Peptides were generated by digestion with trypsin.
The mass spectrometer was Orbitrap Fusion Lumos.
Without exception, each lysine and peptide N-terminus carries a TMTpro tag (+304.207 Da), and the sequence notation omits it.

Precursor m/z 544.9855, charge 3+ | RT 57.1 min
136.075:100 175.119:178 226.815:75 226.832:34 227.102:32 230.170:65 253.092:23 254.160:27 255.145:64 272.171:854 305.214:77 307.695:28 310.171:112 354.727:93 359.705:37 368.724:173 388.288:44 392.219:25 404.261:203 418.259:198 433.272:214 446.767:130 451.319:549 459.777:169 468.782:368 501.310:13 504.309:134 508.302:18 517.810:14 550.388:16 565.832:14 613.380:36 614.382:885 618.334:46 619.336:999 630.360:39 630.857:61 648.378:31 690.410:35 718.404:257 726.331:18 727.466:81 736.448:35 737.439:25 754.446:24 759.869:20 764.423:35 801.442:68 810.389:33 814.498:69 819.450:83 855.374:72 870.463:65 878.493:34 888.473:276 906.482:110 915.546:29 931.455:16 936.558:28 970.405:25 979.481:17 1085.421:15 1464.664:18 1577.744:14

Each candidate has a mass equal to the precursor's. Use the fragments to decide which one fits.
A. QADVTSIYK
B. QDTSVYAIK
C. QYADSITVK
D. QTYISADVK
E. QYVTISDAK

Option A: QADVTSIYK.

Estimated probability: 99%
Peak annotations: 136.075 imm Y; 305.214 tag ion; 307.695 y2²⁺; 433.272 b1; 451.319 y1; 504.309 b2; 614.382 y2; 619.336 b3; 690.410 a4; 718.404 b4; 727.466 y3; 801.442 b5-H2O; 814.498 y4; 819.450 b5; 878.493 a6; 888.473 b6-H2O; 906.482 b6; 915.546 y5